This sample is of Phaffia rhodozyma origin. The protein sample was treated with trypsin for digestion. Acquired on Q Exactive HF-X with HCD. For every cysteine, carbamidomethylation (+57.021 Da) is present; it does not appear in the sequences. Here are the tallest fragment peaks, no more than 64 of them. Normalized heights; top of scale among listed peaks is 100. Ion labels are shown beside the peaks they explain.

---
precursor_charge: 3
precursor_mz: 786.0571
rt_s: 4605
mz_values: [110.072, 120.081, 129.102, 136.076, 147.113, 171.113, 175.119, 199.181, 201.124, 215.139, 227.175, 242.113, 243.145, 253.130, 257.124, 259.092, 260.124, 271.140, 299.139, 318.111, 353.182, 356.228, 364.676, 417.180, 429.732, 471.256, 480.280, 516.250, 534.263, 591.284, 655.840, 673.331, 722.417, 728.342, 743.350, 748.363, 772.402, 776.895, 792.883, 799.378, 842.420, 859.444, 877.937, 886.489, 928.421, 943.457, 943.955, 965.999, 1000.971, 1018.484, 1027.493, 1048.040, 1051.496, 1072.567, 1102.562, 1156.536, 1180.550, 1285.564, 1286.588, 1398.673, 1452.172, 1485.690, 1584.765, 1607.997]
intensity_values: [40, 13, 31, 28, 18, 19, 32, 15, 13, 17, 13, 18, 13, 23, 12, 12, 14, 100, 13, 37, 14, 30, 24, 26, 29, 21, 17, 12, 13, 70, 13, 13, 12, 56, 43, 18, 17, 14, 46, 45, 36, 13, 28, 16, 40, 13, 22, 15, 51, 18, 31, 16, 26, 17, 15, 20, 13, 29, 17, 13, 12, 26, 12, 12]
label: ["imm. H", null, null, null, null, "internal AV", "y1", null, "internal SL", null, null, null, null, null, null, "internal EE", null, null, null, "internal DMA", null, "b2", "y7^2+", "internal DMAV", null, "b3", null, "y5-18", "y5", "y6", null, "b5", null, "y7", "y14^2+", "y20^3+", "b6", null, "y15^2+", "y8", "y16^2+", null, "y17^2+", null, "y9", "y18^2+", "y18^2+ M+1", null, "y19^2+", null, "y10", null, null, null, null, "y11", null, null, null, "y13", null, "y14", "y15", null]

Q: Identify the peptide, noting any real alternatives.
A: LK(+114.04)DMAVVSLEEVEAHGSSNAR (prob. 0.99)